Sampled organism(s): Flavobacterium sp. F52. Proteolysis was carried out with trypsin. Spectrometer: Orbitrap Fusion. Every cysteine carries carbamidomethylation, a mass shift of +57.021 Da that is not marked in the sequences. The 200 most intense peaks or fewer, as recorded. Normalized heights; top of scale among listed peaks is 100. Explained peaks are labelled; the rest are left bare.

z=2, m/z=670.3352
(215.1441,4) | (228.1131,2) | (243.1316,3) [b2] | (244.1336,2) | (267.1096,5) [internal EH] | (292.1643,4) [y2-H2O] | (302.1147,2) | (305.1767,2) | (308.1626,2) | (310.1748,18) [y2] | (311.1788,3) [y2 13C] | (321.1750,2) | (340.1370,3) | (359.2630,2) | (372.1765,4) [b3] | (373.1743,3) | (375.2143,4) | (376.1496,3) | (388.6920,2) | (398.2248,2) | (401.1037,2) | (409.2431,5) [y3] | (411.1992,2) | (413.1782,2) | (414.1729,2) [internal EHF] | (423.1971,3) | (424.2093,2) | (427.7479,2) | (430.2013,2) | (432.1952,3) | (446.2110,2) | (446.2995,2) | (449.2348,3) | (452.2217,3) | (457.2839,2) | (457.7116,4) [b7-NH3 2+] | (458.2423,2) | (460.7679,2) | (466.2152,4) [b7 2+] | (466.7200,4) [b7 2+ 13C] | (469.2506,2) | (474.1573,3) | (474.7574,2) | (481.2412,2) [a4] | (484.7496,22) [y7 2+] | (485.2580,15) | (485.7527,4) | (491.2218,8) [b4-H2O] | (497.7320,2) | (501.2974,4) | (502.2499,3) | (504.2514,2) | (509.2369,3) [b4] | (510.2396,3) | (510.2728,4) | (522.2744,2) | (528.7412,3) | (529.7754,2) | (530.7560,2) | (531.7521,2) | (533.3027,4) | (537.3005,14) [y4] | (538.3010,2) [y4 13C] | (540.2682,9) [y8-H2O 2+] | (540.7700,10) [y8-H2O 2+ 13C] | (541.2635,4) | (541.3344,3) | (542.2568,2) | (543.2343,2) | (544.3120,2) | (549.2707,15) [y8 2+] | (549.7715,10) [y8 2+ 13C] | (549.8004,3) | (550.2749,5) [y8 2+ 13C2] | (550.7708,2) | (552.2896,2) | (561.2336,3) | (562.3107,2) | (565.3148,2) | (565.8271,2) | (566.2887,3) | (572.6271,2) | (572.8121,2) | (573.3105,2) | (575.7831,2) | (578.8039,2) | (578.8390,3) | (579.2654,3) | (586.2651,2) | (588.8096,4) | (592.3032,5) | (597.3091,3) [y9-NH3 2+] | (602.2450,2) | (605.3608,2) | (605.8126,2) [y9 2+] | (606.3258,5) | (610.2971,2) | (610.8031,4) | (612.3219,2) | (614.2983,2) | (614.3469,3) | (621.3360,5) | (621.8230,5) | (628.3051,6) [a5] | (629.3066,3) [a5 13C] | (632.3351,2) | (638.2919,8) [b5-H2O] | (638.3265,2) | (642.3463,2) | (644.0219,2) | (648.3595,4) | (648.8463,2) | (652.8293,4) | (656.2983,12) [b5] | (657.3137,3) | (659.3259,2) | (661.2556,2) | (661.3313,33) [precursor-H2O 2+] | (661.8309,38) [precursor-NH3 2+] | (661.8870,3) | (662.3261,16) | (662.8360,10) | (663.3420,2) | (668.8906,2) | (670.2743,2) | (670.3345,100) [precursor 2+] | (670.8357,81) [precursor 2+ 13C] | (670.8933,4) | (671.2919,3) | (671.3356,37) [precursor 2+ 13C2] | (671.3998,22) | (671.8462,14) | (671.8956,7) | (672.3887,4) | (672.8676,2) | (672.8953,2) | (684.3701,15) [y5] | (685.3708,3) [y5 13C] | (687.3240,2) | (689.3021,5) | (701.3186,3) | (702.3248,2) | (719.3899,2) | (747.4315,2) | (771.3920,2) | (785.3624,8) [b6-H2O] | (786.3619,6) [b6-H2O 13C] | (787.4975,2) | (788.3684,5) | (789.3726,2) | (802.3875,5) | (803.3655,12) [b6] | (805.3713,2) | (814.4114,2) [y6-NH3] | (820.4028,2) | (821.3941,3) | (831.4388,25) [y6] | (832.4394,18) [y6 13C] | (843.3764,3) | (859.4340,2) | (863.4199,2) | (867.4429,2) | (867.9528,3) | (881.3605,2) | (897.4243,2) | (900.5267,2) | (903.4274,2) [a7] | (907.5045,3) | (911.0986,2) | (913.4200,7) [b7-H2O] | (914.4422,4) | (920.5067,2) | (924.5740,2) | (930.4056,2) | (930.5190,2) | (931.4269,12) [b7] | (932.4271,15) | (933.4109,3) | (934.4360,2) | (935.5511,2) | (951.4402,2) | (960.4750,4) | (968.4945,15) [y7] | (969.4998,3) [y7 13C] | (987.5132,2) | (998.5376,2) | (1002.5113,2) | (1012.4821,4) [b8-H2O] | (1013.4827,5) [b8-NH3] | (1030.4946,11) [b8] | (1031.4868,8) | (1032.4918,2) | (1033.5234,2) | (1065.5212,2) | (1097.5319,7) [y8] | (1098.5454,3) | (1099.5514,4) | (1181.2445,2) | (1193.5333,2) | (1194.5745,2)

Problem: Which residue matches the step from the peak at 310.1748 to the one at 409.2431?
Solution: The two peaks differ by 99.0683; this matches valine (V), residue mass 99.0684.

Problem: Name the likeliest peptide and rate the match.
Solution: EIEHFFQVYK, 99%

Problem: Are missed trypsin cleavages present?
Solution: It has none.

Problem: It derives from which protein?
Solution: Inorganic pyrophosphatase (ppa, A0A444W3E8, Flavobacterium anhuiense), residues 124 to 133.

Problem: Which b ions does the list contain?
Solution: b2, b3, b4, b5, b6, b7 and b8.

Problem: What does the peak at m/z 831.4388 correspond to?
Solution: Identity of m/z 831.4388: y6 - the last 6 residues (FFQVYK), charge 1+.